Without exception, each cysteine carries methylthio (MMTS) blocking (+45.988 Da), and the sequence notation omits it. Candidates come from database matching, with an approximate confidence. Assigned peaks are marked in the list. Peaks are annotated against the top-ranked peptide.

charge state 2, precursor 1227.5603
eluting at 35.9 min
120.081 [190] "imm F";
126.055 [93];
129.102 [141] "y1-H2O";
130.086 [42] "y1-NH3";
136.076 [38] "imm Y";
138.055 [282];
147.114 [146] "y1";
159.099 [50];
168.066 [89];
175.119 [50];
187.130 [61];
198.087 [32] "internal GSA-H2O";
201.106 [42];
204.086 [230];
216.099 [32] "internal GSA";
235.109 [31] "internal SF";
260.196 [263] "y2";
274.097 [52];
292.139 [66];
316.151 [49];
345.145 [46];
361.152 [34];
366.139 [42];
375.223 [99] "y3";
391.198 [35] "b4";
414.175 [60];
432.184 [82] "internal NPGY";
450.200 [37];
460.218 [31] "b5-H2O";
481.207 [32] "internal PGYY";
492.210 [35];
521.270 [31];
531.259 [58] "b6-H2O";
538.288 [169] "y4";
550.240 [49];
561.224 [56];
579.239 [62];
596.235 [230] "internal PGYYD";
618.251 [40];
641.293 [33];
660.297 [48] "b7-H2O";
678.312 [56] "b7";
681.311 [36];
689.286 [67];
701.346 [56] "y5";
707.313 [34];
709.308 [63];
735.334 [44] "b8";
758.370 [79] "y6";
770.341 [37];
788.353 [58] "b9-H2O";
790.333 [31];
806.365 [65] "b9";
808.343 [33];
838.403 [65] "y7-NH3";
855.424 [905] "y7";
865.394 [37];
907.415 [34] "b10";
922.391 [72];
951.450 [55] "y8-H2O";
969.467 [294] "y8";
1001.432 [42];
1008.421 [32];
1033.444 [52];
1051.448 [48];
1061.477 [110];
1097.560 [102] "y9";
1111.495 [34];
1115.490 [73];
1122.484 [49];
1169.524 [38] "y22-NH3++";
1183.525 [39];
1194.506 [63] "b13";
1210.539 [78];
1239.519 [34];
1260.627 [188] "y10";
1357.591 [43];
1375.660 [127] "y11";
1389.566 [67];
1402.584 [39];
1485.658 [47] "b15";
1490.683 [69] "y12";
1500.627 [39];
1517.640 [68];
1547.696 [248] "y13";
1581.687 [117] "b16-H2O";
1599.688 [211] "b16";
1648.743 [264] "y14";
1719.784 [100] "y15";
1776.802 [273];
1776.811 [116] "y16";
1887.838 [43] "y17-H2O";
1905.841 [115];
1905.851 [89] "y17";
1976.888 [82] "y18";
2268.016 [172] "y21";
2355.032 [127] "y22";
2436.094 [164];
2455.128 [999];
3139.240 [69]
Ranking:
* VSFGSAEGATGDDYKNPGYYDIK | confident
PTMs: none
Formula: C109H156N26O39
Error: +1.5 ppm
Matched intensity: 56%
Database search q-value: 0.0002

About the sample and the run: The biological material was derived from Acipenser baerii. Sample details: material: seminal plasma; treatment: LH-RH injection. The enzyme used for digestion was trypsin. The mass spectrometer was Orbitrap Exploris 480.